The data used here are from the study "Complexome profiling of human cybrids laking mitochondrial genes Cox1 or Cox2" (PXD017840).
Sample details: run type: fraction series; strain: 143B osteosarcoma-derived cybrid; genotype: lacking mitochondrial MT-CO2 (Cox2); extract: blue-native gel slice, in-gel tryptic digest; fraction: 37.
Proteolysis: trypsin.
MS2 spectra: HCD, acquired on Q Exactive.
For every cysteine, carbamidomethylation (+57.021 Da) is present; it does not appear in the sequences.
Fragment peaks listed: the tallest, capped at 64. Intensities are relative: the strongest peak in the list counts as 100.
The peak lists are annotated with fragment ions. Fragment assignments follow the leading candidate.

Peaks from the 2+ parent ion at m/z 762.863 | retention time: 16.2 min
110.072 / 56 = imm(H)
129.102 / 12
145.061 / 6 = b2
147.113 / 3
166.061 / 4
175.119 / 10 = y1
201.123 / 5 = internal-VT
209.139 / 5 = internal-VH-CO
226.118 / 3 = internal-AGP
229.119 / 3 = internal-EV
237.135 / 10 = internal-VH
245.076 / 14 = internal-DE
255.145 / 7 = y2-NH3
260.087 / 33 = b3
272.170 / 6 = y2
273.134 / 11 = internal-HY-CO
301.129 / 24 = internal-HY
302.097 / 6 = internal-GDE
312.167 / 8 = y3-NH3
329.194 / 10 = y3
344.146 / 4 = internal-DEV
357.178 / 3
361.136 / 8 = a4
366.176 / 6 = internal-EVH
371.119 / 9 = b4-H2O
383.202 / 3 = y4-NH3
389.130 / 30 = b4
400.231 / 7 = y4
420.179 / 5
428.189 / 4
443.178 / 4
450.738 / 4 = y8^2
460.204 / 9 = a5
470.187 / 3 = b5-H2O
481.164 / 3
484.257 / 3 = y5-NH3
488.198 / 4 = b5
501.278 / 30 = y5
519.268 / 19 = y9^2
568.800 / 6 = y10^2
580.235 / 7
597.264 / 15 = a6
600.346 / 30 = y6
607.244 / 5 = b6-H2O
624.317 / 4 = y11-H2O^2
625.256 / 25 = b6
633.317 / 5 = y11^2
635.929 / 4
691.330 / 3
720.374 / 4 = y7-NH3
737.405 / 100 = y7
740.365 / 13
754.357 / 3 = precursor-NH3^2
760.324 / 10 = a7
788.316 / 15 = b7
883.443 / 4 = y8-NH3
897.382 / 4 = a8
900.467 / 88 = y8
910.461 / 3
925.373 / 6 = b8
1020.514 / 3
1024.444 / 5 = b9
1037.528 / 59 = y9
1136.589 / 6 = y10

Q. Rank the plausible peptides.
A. SGDEVHYHVTAGPR, probability 99%

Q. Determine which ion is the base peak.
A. m/z 737.405 is labelled y7, which refers to the last 7 residues (HVTAGPR), charge 1+.

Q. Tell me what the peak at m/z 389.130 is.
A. Peak at m/z 389.130, assigned b4: the first 4 residues (SGDE), charge 1+.

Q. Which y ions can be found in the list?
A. y1, y2, y3, y4, y5, y6, y7, y8, y9, y10 and y11.

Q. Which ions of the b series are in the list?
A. b2, b3, b4, b5, b6, b7, b8 and b9.